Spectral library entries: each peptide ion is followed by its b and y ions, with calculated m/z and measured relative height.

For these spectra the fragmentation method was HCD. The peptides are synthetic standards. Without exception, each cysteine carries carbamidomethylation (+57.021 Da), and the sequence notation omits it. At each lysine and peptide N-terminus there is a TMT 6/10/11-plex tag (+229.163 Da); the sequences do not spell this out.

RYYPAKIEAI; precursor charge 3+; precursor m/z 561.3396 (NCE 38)
{132.102, 50%} "y1"
{193.639, 29%} "b1 2+"
{203.139, 46%} "y2"
{275.171, 14%} "b2 2+"
{356.703, 29%} "b3 2+"
{386.271, 14%} "b1"
{405.229, 18%} "b4 2+"
{440.748, 18%} "b5 2+"
{485.810, 7%} "y7 2+"
{619.377, 96%} "b6 2+"
{675.919, 36%} "b7 2+"
{712.398, 14%} "b3"
{740.440, 100%} "b8 2+"
{775.958, 25%} "b9 2+"
{802.524, 18%} "y5"
{880.488, 18%} "b5"
{970.613, 21%} "y7"

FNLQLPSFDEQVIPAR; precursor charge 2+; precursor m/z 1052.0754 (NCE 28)
{343.209, 32%} "y3"
{377.239, 19%} "b1"
{456.293, 10%} "y4"
{491.282, 17%} "b2"
{604.366, 27%} "b3"
{683.420, 16%} "y6"
{732.424, 61%} "b4"
{812.462, 47%} "y7"
{845.508, 100%} "b5"
{927.489, 9%} "y8"
{1258.643, 95%} "y11"
{1291.688, 28%} "b9"
{1371.727, 25%} "y12"
{1420.731, 7%} "b10"
{1499.785, 8%} "y13"
{1760.942, 7%} "b13"

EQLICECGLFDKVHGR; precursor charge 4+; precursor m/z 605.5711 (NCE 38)
{175.119, 8%} "y1"
{185.103, 2%} "y3 2+"
{232.140, 10%} "y2"
{359.213, 15%} "b1"
{369.199, 10%} "y3"
{413.266, 39%} "y5 2+"
{468.268, 5%} "y4"
{470.780, 9%} "y6 2+"
{487.271, 95%} "b2"
{544.314, 23%} "y7 2+"
{600.355, 100%} "b3"
{600.856, 9%} "y8 2+"
{629.367, 33%} "y9 2+"
{709.382, 28%} "y10 2+"
{713.440, 31%} "b4"
{773.904, 14%} "y11 2+"
{825.526, 3%} "y5"
{853.919, 20%} "y12 2+"
{873.470, 4%} "b5"
{910.461, 2%} "y13 2+"
{940.553, 1%} "y6"
{1002.513, 2%} "b6"
{1087.621, 2%} "y7"

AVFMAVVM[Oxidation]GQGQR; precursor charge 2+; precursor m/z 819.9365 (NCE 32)
{175.119, 38%} "y1"
{301.207, 100%} "b1"
{360.199, 4%} "y3"
{400.276, 70%} "b2"
{488.258, 3%} "y4"
{545.279, 17%} "y5"
{547.344, 52%} "b3"
{678.385, 37%} "b4"
{749.422, 51%} "b5"
{848.490, 68%} "b6"
{890.451, 9%} "y8"
{947.559, 33%} "b7"
{961.488, 11%} "y9"
{1092.529, 11%} "y10"
{1094.594, 7%} "b8"
{1151.615, 10%} "b9"
{1239.597, 20%} "y11"
{1338.666, 15%} "y12"
{1464.754, 5%} "b12"

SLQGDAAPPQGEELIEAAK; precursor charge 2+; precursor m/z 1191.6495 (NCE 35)
{317.202, 15%} "b1"
{376.276, 24%} "y1"
{430.286, 16%} "b2"
{447.313, 19%} "y2"
{518.350, 25%} "y3"
{558.345, 18%} "b3"
{615.366, 6%} "b4"
{647.393, 24%} "y4"
{707.393, 4%} "y11 2+"
{730.393, 81%} "b5"
{755.919, 32%} "y12 2+"
{760.477, 14%} "y5"
{801.430, 59%} "b6"
{872.468, 100%} "b7"
{969.520, 7%} "b8"
{1002.603, 9%} "y7"
{1131.646, 4%} "y8"
{1188.667, 17%} "y9"
{1194.632, 5%} "b10"
{1251.653, 2%} "b11"
{1316.726, 5%} "y10"
{1380.696, 2%} "b12"
{1413.779, 19%} "y11"
{1510.831, 79%} "y12"
{1581.869, 8%} "y13"
{1622.822, 3%} "b14"
{1652.906, 11%} "y14"
{1735.906, 3%} "b15"
{1767.933, 1%} "y15"
{1824.954, 3%} "y16"
{1864.949, 2%} "b16"
{1935.986, 1%} "b17"